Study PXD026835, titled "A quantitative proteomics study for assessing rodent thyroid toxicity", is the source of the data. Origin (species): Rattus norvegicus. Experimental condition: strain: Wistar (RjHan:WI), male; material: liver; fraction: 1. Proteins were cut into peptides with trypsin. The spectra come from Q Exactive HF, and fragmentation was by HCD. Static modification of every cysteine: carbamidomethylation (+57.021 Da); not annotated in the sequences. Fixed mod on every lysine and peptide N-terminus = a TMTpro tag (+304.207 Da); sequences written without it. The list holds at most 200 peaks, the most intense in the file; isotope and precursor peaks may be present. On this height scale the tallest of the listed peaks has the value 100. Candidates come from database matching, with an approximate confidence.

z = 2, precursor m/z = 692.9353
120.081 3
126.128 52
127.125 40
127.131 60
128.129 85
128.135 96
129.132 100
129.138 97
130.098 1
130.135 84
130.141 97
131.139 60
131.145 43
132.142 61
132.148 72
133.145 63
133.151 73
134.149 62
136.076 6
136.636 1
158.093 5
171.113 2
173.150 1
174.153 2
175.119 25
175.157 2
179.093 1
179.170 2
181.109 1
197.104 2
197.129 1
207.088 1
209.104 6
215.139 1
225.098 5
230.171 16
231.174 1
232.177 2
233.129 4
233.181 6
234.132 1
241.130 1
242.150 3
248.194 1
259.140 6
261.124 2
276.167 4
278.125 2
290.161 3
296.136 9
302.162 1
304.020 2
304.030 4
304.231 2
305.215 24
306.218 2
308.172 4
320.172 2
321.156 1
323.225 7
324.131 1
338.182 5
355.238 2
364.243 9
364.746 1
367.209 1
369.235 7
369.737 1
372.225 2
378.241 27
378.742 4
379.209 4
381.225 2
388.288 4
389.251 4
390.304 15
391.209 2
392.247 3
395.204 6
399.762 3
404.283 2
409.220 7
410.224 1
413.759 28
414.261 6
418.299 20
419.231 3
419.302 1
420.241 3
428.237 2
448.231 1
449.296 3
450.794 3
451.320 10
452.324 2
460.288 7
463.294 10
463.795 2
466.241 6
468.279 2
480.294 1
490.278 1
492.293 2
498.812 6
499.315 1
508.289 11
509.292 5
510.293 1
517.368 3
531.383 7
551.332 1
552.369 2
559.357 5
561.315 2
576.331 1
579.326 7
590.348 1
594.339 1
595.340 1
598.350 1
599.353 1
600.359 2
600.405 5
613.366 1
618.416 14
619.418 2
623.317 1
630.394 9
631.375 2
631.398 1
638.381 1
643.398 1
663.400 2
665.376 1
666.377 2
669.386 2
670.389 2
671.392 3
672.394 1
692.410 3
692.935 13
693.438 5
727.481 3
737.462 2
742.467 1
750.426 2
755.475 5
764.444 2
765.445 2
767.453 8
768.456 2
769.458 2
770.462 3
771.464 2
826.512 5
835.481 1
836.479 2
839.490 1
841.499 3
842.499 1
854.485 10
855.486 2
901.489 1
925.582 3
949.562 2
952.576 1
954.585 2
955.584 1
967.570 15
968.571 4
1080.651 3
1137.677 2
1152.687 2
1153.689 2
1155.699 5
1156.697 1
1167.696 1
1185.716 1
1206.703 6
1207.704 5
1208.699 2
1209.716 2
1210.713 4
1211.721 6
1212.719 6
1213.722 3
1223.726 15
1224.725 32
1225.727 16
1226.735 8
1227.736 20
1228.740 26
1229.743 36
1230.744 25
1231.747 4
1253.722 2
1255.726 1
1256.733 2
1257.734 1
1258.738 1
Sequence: ILSHAVALTR (prob. 0.99)
Error: +2.7 ppm
Intensity explained: 74%
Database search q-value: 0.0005
Protein: Argininosuccinate lyase (Asl, P20673)
Position in protein: 173-182
Protein's organism: Rattus norvegicus
Precursor neutral mass: 1383.856 Da
Residues the ladder does not order: none
Fragment assignments: 126.128 -> tag reporter; 127.125 -> tag reporter; 127.131 -> tag reporter; 128.129 -> tag reporter; 128.135 -> tag reporter; 129.132 -> tag reporter; 129.138 -> tag reporter; 130.135 -> tag reporter; 130.141 -> tag reporter; 131.139 -> tag reporter; 131.145 -> tag reporter; 132.142 -> tag reporter; 132.148 -> tag reporter; 133.145 -> tag reporter; 133.151 -> tag reporter; 134.149 -> tag reporter; 158.093 -> y1-NH3+; 175.119 -> y1+; 242.150 -> internal AVA; 259.140 -> y2-NH3+; 276.167 -> y2+; 278.125 -> internal SHA-H2O; 296.136 -> internal SHA; 305.215 -> whole tag; 306.218 -> whole tag M+1; 308.172 -> internal HAV; 320.172 -> internal LSH-H2O; 338.182 -> internal LSH; 372.225 -> y3-NH3+; 379.209 -> internal HAVA; 389.251 -> y3+; 390.304 -> a1+; 395.204 -> internal SHAV; 409.220 -> internal LSHA; 410.224 -> internal LSHA M+1; 413.759 -> b5++; 414.261 -> b5++ M+1; 418.299 -> b1+; 419.231 -> y8-NH3++; 419.302 -> b1+ M+1; 460.288 -> y4+; 463.294 -> b6++; 463.795 -> b6++ M+1; 498.812 -> b7++; 499.315 -> b7++ M+1; 531.383 -> b2+; 559.357 -> y5+; 600.405 -> b3-H2O+; 613.366 -> y6-NH3+; 618.416 -> b3+; 619.418 -> b3+ M+1; 630.394 -> y6+; 631.398 -> y6+ M+1; 692.935 -> p++; 693.438 -> p++ M+1; 727.481 -> a4+; 737.462 -> b4-H2O+; 750.426 -> y7-NH3+; 755.475 -> b4+; 767.453 -> y7+; 768.456 -> y7+ M+1; 769.458 -> y7+ M+2; 826.512 -> b5+; 836.479 -> y8-H2O+; 854.485 -> y8+; 855.486 -> y8+ M+1; 925.582 -> b6+; 949.562 -> y9-H2O+; 967.570 -> y9+; 968.571 -> y9+ M+1